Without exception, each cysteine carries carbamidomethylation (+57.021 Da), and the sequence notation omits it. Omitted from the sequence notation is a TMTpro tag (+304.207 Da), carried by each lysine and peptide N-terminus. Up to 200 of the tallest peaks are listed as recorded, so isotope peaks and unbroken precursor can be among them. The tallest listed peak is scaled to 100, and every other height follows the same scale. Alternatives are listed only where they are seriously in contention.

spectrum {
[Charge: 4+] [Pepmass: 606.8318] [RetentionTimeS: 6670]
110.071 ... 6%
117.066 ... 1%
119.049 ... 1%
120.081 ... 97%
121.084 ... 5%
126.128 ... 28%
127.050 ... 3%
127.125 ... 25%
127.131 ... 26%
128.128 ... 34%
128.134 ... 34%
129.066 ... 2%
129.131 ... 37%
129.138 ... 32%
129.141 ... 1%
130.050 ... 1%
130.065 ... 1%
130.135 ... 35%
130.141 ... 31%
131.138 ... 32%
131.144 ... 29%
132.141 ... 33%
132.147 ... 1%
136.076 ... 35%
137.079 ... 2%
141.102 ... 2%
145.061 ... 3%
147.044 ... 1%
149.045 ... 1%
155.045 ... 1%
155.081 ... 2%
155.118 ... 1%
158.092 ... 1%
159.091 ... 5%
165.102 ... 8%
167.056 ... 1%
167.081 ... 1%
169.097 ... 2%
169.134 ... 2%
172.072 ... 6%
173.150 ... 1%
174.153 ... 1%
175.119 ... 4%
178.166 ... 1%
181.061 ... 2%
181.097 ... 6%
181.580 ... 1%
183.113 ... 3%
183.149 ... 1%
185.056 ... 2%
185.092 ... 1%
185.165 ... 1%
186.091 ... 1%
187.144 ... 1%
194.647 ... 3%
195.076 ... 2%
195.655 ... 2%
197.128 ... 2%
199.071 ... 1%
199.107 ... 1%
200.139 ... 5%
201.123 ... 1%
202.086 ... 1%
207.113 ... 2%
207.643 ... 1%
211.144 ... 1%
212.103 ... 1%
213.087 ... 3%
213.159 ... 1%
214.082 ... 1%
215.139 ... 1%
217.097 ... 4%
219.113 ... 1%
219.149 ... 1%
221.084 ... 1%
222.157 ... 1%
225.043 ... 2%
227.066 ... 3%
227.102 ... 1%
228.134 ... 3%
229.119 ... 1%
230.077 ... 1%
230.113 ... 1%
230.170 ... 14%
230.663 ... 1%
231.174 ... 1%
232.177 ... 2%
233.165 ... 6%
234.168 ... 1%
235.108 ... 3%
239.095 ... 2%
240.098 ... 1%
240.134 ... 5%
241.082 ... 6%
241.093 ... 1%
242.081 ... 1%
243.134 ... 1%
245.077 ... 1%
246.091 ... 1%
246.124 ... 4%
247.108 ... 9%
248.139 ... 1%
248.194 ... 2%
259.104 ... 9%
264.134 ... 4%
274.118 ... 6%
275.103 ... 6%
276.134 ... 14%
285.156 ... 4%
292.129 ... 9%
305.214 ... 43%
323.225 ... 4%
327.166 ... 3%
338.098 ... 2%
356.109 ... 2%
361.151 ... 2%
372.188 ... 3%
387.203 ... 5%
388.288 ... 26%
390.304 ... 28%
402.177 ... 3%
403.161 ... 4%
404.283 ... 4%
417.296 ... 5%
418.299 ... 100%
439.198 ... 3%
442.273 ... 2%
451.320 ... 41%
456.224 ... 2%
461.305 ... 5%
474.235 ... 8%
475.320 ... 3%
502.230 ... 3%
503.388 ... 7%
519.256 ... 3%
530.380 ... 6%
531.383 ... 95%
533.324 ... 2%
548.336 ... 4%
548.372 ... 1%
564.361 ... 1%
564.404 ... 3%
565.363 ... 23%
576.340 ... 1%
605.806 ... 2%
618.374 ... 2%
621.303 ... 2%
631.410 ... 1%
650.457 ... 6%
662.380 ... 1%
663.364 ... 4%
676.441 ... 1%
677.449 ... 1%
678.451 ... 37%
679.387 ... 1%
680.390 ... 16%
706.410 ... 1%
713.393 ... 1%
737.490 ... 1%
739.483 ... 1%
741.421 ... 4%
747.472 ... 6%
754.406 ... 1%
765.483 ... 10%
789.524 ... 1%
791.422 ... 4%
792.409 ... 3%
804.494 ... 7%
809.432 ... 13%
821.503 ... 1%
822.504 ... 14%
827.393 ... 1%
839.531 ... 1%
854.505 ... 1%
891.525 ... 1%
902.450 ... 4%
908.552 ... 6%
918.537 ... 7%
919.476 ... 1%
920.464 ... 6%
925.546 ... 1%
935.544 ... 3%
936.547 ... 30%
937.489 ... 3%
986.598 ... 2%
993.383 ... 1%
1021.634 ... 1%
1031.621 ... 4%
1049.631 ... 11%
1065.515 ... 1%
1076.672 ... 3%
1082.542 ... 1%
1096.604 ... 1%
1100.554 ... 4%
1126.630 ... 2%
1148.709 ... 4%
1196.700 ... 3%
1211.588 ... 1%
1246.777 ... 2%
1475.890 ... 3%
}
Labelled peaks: SG-CO internal (117.066), immonium F (120.081), immonium F isotope (121.084), reporter ion (126.128), SG-H2O internal (127.050), reporter ion (127.125), reporter ion (127.131), reporter ion (128.128), reporter ion (128.134), reporter ion (129.131), reporter ion (129.138), reporter ion (129.141), reporter ion (130.135), reporter ion (130.141), reporter ion (131.138), reporter ion (131.144), reporter ion (132.141), reporter ion (132.147), immonium Y (136.076), immonium Y isotope (137.079), SG internal (145.061), GN internal (172.072), NL-CO internal (200.139), FS-CO internal (207.113), FS-H2O internal (217.097), ED-H2O internal (227.066), NL internal (228.134), DN internal (230.077), FS internal (235.108), SGN-H2O internal (241.093), ED internal (245.077), FQ-CO internal (248.139), SGN internal (259.104), QY-CO internal (264.134), FQ internal (276.134), GNL internal (285.156), QY internal (292.129), intact tag (305.214), SGNL internal (372.188), a1 (390.304), b1 (418.299), FQY internal (439.198), y1 (451.320), y13 4+ (474.235), a2 (503.388), b2 (531.383), y2-NH3 (548.336), y2 (565.363), a3 (650.457), y3-H2O (662.380), y3-NH3 (663.364), b3 (678.451), y3 (680.390), a4 (737.490), b4-H2O (747.472), b4 (765.483), y4-H2O (791.422), y4-NH3 (792.409), b5-H2O (804.494), y4 (809.432), b5 (822.504), a6 (908.552), b6-H2O (918.537), y5-H2O (919.476), y5-NH3 (920.464), b6 (936.547), y5 (937.489), a7 (1021.634), b7-H2O (1031.621), b7 (1049.631), y6-H2O (1082.542), y6 (1100.554), b8 (1196.700), y7-NH3 (1211.588)
Ranking:
- IIFSGNLFQYQEDNK [0.99]
Mods: only the fixed ones
Elemental formula: C99[13C]14H172N22[15N]4O32
Error: -0.0 ppm
Explained intensity: 79%
From protein: Protein Niban 2 (Niban2, Q8R1F1)
Residues: 69-83
Protein's organism: Mus musculus
Precursor neutral mass: 2423.298 Da
Residues whose order the peaks leave open: none

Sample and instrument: Sample organism: Mus musculus. Conditions of this sample: material: chondrocytes; extract: total protein (unenriched); fraction: 07. For digestion, trypsin was used. Note that the instrument was Orbitrap Fusion Lumos.